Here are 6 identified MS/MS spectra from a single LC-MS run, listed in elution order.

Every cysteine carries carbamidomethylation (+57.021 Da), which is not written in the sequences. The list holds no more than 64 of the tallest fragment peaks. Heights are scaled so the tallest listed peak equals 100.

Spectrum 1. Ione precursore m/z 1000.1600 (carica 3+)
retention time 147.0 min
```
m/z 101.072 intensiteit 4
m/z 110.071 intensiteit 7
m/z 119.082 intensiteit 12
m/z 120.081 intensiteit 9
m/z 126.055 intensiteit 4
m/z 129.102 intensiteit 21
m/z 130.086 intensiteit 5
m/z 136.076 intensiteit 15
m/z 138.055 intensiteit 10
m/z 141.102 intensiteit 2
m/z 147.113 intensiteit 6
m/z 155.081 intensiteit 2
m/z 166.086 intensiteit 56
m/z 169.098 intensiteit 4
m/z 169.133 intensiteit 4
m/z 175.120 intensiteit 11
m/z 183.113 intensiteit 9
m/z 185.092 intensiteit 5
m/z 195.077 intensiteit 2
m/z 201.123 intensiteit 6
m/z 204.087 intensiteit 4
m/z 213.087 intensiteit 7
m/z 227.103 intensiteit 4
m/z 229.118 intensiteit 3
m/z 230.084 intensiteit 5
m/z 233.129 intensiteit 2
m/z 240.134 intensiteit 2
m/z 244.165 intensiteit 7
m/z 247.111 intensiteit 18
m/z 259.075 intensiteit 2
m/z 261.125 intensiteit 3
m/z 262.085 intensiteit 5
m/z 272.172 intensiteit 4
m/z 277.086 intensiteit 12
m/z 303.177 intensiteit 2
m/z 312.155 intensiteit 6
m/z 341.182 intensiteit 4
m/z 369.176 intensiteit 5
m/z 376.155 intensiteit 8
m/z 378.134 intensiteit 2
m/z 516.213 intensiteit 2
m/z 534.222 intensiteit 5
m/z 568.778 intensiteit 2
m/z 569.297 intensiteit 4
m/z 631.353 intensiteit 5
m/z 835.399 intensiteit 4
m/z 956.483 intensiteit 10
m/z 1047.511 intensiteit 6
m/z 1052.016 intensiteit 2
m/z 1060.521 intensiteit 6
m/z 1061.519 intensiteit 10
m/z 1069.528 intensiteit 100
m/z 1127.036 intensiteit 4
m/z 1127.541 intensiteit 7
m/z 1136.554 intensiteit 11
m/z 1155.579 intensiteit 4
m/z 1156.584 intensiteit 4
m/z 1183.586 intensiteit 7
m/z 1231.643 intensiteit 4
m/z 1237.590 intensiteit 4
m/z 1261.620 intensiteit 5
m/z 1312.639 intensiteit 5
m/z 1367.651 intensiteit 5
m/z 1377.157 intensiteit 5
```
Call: VM[+15.9949]ETGVIDPEIQRYNTPGFSGCLSGVR
Match confidence: 0.90
Formula: C128H204N36O43S2
Theoretical neutral mass: 2997.4324 Da
Explained intensity: 57%
Precursor neutral mass: 2997.458 Da
Order not fixed by the main ion series: V1-M2, P9-E10, I11-N15, P17-F19, S20-V26
Assigned peaks:
Q immonium	101.072
F immonium	120.081
Y immonium	136.076
internal-PG	155.081
y1	175.120
b2-64	183.113
internal-DP-28	185.092
internal-LS	201.123
internal-DP	213.087
internal-PE	227.103
internal-ID	229.118
b2	247.111
internal-M[+15.9949]E-18	259.075
internal-M[+15.9949]E	277.086
b3-64	312.155
b3	376.155
internal-M[+15.9949]ET	378.134
b5-18	516.213
b5	534.222
y11^2	568.778
b6-64	569.297
y8	835.399
y17^2	956.483
y19-18^2	1060.521
y19^2	1069.528
y20^2	1127.036
y20^2 M+1	1127.541
y11	1136.554
y21^2	1183.586
y12	1237.590
y23^2	1261.620
y25-18^2	1367.651

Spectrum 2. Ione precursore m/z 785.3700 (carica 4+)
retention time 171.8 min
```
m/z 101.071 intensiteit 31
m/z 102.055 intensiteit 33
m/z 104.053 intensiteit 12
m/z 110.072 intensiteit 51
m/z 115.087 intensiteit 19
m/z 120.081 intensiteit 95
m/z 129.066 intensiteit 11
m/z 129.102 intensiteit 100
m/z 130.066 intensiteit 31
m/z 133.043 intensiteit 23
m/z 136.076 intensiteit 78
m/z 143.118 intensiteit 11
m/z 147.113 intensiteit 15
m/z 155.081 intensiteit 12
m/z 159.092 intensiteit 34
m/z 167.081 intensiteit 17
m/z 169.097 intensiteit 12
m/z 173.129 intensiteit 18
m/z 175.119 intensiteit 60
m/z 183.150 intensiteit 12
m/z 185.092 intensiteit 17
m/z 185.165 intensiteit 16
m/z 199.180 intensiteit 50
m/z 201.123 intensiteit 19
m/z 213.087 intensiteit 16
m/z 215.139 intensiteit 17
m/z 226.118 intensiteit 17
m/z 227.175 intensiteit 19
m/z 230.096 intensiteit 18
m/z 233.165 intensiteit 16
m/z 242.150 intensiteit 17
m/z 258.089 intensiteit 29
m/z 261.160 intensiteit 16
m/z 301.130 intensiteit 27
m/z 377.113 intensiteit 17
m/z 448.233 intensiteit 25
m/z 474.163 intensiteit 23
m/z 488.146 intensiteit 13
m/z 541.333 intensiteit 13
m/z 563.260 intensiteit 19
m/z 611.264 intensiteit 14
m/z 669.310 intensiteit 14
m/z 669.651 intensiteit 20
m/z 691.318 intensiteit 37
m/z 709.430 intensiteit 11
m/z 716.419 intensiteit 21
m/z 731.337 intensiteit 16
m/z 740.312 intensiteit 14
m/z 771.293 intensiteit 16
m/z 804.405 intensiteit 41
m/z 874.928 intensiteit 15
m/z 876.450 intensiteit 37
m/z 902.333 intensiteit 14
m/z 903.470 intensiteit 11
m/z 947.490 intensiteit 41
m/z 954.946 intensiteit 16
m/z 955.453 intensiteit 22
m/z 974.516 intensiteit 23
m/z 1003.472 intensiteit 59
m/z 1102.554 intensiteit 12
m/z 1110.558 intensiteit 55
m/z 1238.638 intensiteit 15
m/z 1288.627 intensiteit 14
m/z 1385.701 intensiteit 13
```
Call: LIQNM[+15.9949]DATTEPCTDFFKYACGGWLKR
Match confidence: 0.90
Formula: C138H208N36O42S3
Theoretical neutral mass: 3137.4409 Da
Explained intensity: 51%
Precursor neutral mass: 3137.451 Da
Order not fixed by the main ion series: Q3-D6, A7-E10, T13-F15, G21-K25
Assigned peaks:
Q immonium	101.071
E immonium	102.055
M immonium	104.053
F immonium	120.081
C(cam) immonium	133.043
Y immonium	136.076
W immonium	159.092
y1	175.119
a2	199.180
b2	227.175
internal-GGW	301.130
internal-NM[+15.9949]D	377.113
internal-PCTD	474.163
y16^3	669.310
y6	716.419
b6	731.337
y14^2	874.928
y7	876.450
y8	947.490
y15^2	954.946
y15^2 M+1	955.453
y16^2	1003.472
y9	1110.558
y10	1238.638
y11	1385.701

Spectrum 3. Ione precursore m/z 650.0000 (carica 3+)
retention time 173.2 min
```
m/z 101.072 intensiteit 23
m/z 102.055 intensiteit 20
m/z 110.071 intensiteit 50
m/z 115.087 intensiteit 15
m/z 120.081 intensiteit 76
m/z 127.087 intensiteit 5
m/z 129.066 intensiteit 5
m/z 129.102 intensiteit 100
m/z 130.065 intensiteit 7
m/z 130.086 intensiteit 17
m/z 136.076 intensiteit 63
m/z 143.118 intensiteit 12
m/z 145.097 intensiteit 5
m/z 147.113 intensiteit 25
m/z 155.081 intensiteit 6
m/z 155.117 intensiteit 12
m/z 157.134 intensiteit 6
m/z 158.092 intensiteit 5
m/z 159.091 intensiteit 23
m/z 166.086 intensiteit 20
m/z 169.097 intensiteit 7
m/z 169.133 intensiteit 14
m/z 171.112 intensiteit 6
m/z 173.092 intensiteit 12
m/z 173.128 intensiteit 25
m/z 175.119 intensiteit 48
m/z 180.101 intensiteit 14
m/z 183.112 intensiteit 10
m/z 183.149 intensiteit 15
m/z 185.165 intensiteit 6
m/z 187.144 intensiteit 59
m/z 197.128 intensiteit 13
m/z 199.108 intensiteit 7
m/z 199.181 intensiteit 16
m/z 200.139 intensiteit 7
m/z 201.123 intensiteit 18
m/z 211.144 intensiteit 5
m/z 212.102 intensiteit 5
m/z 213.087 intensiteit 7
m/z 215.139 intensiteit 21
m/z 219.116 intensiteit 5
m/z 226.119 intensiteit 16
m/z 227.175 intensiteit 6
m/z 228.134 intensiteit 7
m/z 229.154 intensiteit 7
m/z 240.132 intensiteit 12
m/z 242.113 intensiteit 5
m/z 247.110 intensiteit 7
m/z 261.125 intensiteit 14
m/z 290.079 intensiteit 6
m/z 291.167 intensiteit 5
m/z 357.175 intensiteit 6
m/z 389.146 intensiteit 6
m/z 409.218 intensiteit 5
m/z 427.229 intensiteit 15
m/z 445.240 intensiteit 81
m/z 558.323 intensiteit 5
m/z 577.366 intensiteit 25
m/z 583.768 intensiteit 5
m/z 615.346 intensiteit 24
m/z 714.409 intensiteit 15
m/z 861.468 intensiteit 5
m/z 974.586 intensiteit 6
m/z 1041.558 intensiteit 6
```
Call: TIEECEVILM[+15.9949]VGLPGSGK
Match confidence: 0.90
Formula: C83H142N20O29S2
Theoretical neutral mass: 1946.9693 Da
Explained intensity: 39%
Precursor neutral mass: 1946.978 Da
Order not fixed by the main ion series: T1-I2, E3-M10, P14-G15, S16-G17
Assigned peaks:
E immonium	102.055
y1-18	129.102
y1-17	130.086
y1	147.113
y4-17^2	166.086
a2	187.144
b2-18	197.128
b2	215.139
internal-PGS	242.113
y3	291.167
internal-CEV	389.146
y5-18	427.229
y5	445.240
y6	558.323
y7	615.346
y8	714.409

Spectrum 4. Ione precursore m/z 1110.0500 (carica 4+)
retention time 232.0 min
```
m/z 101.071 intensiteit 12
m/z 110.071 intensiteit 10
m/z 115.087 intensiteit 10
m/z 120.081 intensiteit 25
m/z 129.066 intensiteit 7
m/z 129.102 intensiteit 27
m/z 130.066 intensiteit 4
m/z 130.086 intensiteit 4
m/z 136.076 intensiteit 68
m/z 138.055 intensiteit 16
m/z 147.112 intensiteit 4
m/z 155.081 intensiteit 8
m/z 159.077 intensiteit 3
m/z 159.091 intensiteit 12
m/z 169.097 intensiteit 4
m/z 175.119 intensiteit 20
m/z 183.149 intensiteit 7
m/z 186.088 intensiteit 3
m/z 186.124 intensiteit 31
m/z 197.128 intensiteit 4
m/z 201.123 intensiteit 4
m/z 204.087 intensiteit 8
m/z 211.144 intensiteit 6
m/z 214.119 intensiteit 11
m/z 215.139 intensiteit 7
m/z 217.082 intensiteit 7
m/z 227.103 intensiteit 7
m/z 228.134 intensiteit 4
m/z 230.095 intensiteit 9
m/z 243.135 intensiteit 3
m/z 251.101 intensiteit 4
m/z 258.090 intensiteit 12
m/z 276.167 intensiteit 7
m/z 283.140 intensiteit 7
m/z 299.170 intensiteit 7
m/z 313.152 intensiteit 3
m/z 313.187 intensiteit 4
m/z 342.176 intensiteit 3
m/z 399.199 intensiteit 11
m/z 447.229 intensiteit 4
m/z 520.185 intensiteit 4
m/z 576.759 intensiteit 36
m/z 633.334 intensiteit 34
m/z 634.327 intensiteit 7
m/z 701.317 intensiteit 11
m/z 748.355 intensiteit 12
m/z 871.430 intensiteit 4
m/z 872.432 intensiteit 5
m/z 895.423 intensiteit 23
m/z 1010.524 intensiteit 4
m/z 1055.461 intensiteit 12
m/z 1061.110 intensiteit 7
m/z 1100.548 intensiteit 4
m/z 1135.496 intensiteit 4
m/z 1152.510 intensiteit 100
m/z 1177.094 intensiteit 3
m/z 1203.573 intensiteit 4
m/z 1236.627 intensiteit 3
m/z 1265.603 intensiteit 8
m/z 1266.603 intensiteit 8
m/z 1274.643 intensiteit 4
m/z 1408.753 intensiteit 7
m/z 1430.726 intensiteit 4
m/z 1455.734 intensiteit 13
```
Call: NVQGIIEILKGMQELGVHPDQETYTDYVIPCFDSVNSAR at M+1
Match confidence: 0.85
Formula: C194H303N51O64S2
Theoretical neutral mass: 4435.1464 Da
Explained intensity: 69%
Precursor neutral mass: 4436.171 Da (M+1 peak)
Order not fixed by the main ion series: N1-V2, I5-V28, S34-V35, N36-A38
Assigned peaks:
Q immonium	101.071
H immonium	110.071
F immonium	120.081
Y immonium	136.076
internal-SA	159.077
y1	175.119
internal-IP-28	183.149
internal-QG	186.088
a2	186.124
internal-IP	211.144
b2	214.119
internal-IE-28	215.139
internal-TD	217.082
internal-VQ	228.134
internal-PC-28	230.095
internal-IE	243.135
internal-PC	258.090
internal-QGI	299.170
b3	342.176
b4	399.199
y4	447.229
internal-PCFD	520.185
y10^2	576.759
y6	633.334
y7	748.355
y8	895.423
y9	1055.461
y10-17	1135.496
y10	1152.510
y11	1265.603
y11 M+1	1266.603

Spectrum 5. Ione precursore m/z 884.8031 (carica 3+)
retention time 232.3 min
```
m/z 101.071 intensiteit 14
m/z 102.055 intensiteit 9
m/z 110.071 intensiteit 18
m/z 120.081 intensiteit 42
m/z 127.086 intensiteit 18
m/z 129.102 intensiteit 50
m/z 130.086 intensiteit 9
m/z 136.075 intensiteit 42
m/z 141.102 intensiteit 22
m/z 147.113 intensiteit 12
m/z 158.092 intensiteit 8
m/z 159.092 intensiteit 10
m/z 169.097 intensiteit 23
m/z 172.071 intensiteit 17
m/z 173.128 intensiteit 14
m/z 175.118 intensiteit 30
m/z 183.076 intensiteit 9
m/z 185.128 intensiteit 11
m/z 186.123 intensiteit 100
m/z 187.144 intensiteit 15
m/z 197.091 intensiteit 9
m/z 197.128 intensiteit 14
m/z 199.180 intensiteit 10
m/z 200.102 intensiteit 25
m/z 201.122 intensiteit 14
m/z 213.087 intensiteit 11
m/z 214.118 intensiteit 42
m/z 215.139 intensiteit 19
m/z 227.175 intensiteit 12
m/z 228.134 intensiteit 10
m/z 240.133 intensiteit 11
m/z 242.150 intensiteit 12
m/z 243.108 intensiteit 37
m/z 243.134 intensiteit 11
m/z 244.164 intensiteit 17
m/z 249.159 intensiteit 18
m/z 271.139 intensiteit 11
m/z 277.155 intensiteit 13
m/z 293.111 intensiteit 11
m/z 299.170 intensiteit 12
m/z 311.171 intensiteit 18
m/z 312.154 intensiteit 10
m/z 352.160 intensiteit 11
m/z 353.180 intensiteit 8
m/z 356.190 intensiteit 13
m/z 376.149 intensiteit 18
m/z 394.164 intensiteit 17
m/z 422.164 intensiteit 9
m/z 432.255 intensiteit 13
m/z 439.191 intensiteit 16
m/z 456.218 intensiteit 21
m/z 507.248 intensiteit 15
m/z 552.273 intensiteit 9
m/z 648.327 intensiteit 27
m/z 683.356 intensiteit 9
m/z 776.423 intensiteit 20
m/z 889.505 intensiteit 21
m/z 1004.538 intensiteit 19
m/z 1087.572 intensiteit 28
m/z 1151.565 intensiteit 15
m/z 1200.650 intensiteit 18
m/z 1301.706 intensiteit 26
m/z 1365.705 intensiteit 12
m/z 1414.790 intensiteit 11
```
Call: NVGNAILYETVLTIM[+15.9949]DIKSESGLR
Match confidence: 0.90
Formula: C115H194N30O39S
Theoretical neutral mass: 2651.3840 Da
Explained intensity: 49%
Precursor neutral mass: 2651.387 Da
Order not fixed by the main ion series: N1-V2, N4-A5, I6-L12, T13-I14, S19-E20, S21-L23
Assigned peaks:
E immonium	102.055
Y immonium	136.075
y1-17	158.092
y1	175.118
a2	186.123
b2-17	197.091
b2	214.118
internal-GNA	243.108
b3	271.139
internal-NAI	299.170
internal-GNAI	356.190
y4	432.255
b5-17	439.191
b5	456.218
b6-17	552.273
y6	648.327
y12^2	683.356
y7	776.423
y8	889.505
y9	1004.538
y10-64	1087.572
y10	1151.565
y11-64	1200.650
y12-64	1301.706
y12	1365.705
y13-64	1414.790

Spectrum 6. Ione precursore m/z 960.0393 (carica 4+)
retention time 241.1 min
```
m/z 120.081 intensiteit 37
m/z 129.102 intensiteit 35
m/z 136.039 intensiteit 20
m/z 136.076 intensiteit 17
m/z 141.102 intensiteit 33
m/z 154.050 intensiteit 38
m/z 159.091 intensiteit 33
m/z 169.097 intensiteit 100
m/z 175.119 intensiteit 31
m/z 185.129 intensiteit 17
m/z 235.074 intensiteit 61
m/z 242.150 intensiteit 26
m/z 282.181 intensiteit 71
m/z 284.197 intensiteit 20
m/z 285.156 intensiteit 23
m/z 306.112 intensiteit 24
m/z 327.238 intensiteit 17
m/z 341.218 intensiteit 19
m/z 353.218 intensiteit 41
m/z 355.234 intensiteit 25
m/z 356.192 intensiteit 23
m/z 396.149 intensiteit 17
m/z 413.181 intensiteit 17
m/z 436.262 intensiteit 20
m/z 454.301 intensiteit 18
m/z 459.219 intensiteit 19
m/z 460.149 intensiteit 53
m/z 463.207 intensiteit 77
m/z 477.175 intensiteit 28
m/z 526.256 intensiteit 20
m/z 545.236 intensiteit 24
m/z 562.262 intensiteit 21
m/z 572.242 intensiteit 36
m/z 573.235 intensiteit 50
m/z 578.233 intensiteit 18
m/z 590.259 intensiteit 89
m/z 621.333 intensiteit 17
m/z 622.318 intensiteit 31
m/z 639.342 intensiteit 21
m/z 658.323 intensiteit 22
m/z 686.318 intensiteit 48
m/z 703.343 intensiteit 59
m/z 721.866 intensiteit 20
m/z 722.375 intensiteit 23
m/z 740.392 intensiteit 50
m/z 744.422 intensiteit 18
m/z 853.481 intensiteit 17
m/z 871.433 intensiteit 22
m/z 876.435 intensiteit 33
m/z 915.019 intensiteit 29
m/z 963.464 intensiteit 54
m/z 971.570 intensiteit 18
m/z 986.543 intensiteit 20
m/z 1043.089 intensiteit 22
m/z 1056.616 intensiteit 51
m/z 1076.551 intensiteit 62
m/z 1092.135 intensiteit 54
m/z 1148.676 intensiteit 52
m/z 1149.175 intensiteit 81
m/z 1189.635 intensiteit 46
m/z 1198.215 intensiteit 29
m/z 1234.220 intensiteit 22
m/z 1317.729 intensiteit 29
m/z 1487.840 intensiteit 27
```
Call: SM[+15.9949]AGNIIPAIATTNAVIAGLIVLEGLKILSGKIDQCR
Match confidence: 0.99
Formula: C168H294N46O51S2
Theoretical neutral mass: 3836.1268 Da
Explained intensity: 73%
Precursor neutral mass: 3836.128 Da
Order not fixed by the main ion series: S1-M2, G4-N5, P8-A9, I10-A15, G19-L20, V22-E24, G25-L26, G31-I33, Q35-C36
Assigned peaks:
internal-PA-28	141.102
internal-PA	169.097
y1	175.119
internal-AI	185.129
b2	235.074
internal-IAG	242.150
internal-IPA	282.181
internal-AVI	284.197
internal-GNI	285.156
b3	306.112
internal-NII	341.218
internal-PAIA	353.218
internal-AVIA	355.234
internal-AGNI	356.192
b5-64	413.181
b5-17	460.149
y3	463.207
b5	477.175
a6	562.262
b6-17	573.235
y4	578.233
b6	590.259
b7-64	639.342
b7-17	686.318
b7	703.343
y13^2	744.422
b9	871.433
y7	876.435
y16^2	915.019
y8	963.464
y17^2	971.570
y19^2	1056.616
y9	1076.551
y20^2	1092.135
y21^2	1148.676
y21^2 M+1	1149.175
y10	1189.635
y22^2	1198.215
y11	1317.729
y13	1487.840

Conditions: The biological source of the sample is Homo sapiens. Conditions of this sample: material: primary fibroblasts; treatment: untreated control; extract: cytoplasmic fraction; method: LC-MS/MS data-dependent, Q Exactive, label-free. Protease: trypsin. Peptides were fragmented with HCD.